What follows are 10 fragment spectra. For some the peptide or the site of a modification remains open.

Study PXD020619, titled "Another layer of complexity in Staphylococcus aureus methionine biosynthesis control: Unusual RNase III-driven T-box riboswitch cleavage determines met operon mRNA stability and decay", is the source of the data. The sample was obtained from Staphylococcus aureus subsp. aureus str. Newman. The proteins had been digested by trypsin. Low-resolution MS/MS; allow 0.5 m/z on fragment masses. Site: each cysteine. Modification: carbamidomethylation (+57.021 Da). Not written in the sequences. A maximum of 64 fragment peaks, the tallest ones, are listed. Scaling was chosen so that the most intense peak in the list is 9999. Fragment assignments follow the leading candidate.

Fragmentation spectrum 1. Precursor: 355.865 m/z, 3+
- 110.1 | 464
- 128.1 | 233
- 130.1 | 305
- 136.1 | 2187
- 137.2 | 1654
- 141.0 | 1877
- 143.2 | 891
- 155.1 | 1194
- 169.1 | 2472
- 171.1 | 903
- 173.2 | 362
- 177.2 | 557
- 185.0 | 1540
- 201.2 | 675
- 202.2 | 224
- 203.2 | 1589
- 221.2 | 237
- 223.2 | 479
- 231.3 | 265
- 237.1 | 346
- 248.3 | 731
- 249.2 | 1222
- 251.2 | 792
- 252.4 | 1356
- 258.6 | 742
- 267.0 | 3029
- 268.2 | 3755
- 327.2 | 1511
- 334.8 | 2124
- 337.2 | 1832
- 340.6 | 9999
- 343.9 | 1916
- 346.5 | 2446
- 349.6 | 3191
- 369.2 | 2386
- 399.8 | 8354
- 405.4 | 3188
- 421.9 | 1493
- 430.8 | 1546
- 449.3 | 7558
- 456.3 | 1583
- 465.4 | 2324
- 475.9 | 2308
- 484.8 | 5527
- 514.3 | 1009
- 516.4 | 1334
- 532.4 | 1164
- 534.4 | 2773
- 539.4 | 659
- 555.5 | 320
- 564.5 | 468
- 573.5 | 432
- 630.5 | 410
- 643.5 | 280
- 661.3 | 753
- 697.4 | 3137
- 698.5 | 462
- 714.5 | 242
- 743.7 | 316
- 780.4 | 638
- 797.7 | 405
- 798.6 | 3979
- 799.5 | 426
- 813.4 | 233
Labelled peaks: immonium H 110.1, immonium Y 136.1, a2 141.0, y1 155.1, b2 169.1, y3(2+) 203.2, b5(2+) or y6(3+) 267.0, y2 or b3 268.2, y5(2+) 349.6, b4 369.2, y6(2+) or b7(2+) 399.8, y3 405.4, y7(2+) 449.3, b8(2+) 456.3, y8-18(2+) 475.9, y8(2+) 484.8, b5-18 514.3, b5 532.4, y4 534.4, b6 661.3, y5 697.4, y5+i 698.5, y6 or b7 798.6
Putative IDs:
- PAVTYEHIK(+8.01), 0.99
Formula: C43[13C]6H76N10[15N]2O14
Intensity explained: 59%
Cleavages seen: 6 of 8
Protein's organism: Staphylococcus aureus

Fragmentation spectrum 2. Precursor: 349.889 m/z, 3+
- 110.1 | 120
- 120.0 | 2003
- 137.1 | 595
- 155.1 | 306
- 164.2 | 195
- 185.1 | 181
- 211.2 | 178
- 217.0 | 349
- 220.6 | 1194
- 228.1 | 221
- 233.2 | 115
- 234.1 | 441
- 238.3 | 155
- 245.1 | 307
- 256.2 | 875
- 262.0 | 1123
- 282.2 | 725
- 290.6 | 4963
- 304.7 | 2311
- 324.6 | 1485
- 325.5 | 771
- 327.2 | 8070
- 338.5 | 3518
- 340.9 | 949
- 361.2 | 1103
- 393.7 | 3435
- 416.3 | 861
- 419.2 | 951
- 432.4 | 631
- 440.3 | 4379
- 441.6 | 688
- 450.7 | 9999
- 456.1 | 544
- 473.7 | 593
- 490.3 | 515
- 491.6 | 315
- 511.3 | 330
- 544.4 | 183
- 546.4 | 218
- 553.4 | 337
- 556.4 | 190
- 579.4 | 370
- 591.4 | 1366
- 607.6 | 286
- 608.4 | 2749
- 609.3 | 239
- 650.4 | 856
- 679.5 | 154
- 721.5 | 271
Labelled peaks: immonium F 120.0, y1-18 137.1, y1 155.1, y4(2+) 220.6, a2 234.1, b2-17 245.1, y2 256.2, b2 262.0, b5(2+) 304.7, y3 327.2, b6(2+) 361.2, y7(2+) 393.7, y4 440.3, y8(2+) 450.7, y5 553.4, b5-17 591.4, b5 608.4, b5+i 609.3, y6 650.4, b6 721.5
Putative IDs:
- FNK(+8.01)PLIATK(+8.01), 0.99
Formula: C37[13C]12H82N8[15N]4O12
Intensity explained: 67%
Cleavages seen: 8 of 8

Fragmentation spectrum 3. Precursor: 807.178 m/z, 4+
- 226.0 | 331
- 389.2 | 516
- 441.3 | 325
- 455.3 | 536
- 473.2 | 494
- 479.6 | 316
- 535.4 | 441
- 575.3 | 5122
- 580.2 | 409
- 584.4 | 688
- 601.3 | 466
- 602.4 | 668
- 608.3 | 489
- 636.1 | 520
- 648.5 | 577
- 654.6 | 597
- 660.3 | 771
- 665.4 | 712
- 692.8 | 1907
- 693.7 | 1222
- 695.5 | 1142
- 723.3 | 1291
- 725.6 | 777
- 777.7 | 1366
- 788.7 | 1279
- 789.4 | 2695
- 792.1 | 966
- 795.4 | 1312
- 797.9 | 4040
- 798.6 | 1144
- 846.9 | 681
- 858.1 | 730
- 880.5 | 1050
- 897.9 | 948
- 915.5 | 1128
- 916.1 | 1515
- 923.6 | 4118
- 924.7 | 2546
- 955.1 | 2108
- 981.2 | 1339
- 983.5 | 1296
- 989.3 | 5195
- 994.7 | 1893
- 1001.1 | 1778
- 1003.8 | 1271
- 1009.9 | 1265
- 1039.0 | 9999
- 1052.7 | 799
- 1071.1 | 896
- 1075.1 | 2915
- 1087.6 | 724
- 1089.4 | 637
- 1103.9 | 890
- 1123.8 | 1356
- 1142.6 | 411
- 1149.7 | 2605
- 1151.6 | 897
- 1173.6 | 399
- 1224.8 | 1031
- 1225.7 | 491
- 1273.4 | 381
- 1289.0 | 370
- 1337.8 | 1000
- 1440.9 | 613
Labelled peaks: y5 535.4, y11(2+) 575.3, b10(2+) 602.4, y6 648.5, y7 777.7, b15(2+) 880.5, y17(2+) 897.9, b16(2+) 916.1, b17(2+) 989.3, b27(3+) 1001.1, b18(2+) 1039.0, y10 1052.7, b19(2+) 1087.6, y11 1149.7, b21(2+) 1151.6
Putative IDs:
- DTLIR(+10.01)HDVNEDNIDVAFVPGAFEIPLVAK(+8.01), 0.99
Formula: C133[13C]12H227N31[15N]6O45
Intensity explained: 38%
Cleavages seen: 12 of 28
Protein's organism: Staphylococcus aureus

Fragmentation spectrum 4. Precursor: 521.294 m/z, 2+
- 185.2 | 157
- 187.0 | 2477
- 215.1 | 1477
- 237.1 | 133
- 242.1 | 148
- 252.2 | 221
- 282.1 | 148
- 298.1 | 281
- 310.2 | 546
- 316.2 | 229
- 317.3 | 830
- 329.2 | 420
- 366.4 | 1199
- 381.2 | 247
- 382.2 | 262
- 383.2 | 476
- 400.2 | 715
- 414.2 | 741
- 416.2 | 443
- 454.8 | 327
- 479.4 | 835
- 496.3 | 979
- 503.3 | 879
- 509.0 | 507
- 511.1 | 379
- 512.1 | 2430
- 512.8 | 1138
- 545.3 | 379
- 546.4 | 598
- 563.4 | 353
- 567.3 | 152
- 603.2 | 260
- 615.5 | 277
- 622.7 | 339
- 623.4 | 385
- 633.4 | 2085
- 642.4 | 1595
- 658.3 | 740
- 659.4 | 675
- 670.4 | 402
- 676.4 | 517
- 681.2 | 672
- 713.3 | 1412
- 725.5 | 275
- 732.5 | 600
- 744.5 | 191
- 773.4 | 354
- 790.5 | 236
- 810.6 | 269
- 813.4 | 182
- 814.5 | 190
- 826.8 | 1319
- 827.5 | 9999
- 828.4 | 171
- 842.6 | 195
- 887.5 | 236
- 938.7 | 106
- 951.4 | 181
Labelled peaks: a2 187.0, b2 215.1, y2 252.2, b3 329.2, y3 366.4, b4-18 382.2, b4-17 383.2, b4 400.2, y7(2+) 414.2, y4 479.4, b5-18 545.3, b5-17 546.4, b5 563.4, y5 642.4, b6 676.4, y6 713.3, b7-17 773.4, b7 790.5, y7 827.5, y7+i 828.4, b8 887.5
Putative IDs:
- TINAYLNPK(+8.01), 0.99
Formula: C41[13C]6H76N10[15N]2O14
Intensity explained: 56%
Cleavages seen: 7 of 8
Protein's organism: Staphylococcus aureus

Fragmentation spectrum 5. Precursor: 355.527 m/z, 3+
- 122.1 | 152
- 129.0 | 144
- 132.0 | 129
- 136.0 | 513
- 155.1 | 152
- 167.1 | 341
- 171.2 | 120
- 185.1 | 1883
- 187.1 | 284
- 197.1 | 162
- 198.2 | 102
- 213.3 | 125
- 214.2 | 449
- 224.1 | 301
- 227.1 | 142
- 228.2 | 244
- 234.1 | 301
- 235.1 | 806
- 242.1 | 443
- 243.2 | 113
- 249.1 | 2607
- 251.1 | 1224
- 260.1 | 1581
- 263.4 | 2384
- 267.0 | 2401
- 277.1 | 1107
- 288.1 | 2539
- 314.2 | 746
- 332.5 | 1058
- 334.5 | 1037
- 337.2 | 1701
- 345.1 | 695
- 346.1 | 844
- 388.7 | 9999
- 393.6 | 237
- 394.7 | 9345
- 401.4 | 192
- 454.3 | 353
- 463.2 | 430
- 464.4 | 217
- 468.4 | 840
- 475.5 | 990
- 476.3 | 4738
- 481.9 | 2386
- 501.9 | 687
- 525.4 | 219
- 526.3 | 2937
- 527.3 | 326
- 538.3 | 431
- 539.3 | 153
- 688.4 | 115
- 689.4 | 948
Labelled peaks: immonium Y 136.0, y3(2+) 228.2, a2 249.1, b2 277.1, y5(2+) 345.1, y6(2+) 394.7, y7(2+) 476.3, y4 526.3, y4+i 527.3, y5 689.4
Putative IDs:
- LYVYAHYK(+8.01), 0.99
Formula: C47[13C]6H73N9[15N]2O12
Intensity explained: 38%
Cleavages seen: 5 of 7
Protein's organism: Staphylococcus aureus

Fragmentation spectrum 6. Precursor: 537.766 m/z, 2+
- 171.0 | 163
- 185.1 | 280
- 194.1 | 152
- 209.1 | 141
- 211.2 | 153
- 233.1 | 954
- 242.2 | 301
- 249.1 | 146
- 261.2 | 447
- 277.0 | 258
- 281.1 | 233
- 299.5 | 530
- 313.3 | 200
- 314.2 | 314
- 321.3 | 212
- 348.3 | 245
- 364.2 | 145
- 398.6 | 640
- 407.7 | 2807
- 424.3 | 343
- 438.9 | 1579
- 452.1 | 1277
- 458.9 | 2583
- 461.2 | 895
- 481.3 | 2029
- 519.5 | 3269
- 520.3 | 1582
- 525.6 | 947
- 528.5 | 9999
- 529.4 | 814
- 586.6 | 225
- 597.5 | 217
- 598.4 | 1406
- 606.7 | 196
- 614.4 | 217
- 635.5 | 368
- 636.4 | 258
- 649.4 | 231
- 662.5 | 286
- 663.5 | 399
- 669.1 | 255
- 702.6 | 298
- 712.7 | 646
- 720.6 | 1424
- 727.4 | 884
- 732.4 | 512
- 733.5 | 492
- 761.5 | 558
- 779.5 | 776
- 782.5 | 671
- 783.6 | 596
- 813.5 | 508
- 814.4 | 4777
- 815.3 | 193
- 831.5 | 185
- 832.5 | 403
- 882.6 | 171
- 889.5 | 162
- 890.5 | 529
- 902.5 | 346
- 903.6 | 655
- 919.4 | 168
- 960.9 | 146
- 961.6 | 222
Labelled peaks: y1 185.1, a2 233.1, b2 261.2, y2 314.2, b3 348.3, y6(2+) 407.7, y3 461.2, y7(2+) 481.3, parent-18(2+) 528.5, y4 598.4, b5 614.4, y5 727.4, b6 761.5, y6 814.4, y6+i 815.3, b7 890.5, y7 961.6
Putative IDs:
- LFSEHFER(+10.01), 0.99
Formula: C43[13C]6H69N9[15N]4O14
Intensity explained: 50%
Cleavages seen: 7 of 7

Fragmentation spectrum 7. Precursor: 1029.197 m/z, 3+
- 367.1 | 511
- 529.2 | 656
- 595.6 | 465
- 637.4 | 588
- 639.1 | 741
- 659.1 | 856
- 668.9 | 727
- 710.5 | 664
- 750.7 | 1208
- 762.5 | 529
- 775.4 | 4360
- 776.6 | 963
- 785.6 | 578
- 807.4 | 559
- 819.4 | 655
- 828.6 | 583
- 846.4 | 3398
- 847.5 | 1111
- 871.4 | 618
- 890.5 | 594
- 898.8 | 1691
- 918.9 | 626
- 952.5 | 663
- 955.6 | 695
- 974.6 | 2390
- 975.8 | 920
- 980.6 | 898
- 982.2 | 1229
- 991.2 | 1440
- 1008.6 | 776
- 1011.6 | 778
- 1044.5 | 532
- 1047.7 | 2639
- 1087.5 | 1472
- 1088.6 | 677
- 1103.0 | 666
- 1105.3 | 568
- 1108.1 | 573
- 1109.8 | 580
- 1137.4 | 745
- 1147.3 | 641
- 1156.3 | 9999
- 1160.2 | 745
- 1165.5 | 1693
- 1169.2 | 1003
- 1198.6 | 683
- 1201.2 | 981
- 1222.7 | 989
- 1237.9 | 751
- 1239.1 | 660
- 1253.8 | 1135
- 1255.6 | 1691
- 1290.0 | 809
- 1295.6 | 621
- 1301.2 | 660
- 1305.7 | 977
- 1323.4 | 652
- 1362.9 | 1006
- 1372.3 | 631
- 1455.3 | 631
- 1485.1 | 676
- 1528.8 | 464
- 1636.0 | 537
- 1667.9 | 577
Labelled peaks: b6 637.4, b7 750.7, y7 or y14(2+) 775.4, y8-18 828.6, y8 846.4, y8+i 847.5, b14(2+) 898.8, y9 974.6, y9+i 975.8, b9 980.6, b16-18(2+) 991.2, b17-18(2+) 1047.7, y10 1087.5, y10+i 1088.6, b19-18(2+) 1147.3, b19(2+) 1156.3, y12 1290.0, b13 1667.9
Putative IDs:
- ANQPLLITEAMK(+226.08)METTIQAPFDGVIK, 0.40
- none of these, 0.60

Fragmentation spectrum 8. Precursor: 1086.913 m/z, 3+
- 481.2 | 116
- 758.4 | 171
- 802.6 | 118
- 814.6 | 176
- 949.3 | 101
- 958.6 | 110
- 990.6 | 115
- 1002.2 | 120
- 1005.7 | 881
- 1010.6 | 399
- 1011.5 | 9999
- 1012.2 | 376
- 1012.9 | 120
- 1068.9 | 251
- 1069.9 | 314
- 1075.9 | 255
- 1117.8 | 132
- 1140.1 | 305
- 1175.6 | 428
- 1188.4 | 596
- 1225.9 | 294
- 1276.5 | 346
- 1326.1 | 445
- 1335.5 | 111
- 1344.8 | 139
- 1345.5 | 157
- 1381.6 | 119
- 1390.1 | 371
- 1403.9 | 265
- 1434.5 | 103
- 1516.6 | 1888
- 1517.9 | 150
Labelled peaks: y21(2+) 1075.9, y23(2+) 1175.6, y12 1188.4, y24(2+) 1225.9, y25(2+) 1276.5, y27(2+) 1390.1, y15 1516.6
Putative IDs:
- NIPGVQVTTAQGLNVLDITNADSLVITEAAAK plus a sodium ion in place of a proton (+21.982 Da), site not determined, 0.40
- none of these, 0.60

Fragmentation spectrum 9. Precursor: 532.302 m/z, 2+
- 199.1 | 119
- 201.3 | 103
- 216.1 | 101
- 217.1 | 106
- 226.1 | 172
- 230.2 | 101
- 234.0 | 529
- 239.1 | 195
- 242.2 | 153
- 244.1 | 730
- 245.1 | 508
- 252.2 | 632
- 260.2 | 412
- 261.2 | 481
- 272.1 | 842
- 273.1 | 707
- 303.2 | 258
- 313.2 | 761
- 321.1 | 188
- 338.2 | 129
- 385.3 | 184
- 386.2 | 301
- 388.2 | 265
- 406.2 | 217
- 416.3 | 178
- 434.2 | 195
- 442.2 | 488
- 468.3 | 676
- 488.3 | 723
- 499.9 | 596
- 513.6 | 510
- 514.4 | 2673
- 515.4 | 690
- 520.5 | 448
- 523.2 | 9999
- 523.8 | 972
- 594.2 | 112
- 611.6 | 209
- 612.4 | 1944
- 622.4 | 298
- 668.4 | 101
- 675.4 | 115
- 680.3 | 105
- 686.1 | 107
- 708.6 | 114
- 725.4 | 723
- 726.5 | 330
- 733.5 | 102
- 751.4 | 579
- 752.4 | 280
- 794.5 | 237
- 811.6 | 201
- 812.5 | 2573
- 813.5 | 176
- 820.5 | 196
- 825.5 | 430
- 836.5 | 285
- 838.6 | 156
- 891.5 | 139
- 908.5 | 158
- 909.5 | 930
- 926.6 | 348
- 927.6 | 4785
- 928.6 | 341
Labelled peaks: b2 252.2, y3 313.2, y4 442.2, parent-18(2+) 523.2, y6 612.4, b6 622.4, y7 725.4, y7+i 726.5, b7 751.4, b7+i 752.4, y8-18 794.5, y8 812.5, y8+i 813.5, b9 909.5, y9 927.6, y9+i 928.6
Putative IDs:
- K(+8.01)DSIAVESAK(+8.01), 0.99
Formula: C32[13C]12H78N8[15N]4O17
Intensity explained: 59%
Cleavages seen: 7 of 9
Protein's organism: Staphylococcus aureus

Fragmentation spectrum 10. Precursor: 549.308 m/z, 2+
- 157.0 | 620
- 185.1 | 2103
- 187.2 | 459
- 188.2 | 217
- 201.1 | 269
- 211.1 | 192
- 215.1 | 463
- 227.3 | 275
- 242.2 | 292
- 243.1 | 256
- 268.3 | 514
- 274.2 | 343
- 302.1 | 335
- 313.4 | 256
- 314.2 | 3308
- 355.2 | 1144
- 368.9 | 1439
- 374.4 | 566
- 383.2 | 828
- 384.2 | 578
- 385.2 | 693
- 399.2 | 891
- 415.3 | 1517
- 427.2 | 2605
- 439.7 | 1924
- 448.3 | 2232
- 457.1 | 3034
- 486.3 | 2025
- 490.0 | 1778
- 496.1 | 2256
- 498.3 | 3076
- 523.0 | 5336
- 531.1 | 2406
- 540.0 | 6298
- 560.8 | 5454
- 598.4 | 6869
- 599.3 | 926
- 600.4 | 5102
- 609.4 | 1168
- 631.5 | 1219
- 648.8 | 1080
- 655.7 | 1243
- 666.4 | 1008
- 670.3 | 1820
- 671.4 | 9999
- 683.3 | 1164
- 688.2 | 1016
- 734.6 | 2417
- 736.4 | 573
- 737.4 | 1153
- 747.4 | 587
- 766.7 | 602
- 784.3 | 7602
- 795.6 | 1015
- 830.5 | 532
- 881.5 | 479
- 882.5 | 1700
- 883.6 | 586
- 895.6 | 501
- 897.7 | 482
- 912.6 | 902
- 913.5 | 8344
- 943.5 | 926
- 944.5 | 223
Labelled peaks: b2 185.1, y2 268.3, b3 314.2, a4 399.2, y3 415.3, b4 427.2, y8(2+) 457.1, y4 486.3, b5 498.3, parent-18(2+) 540.0, y5 600.4, b7-17 666.4, y6 671.4, b7 683.3, y7 784.3, b8 830.5, y8-18 895.6, y8 913.5, b9 943.5, b9+i 944.5
Putative IDs:
- AIEIANAM(+15.99)LK(+8.01), 0.99
Formula: C41[13C]6H84N10[15N]2O15S
Intensity explained: 52%
Cleavages seen: 8 of 9
Protein's organism: Staphylococcus aureus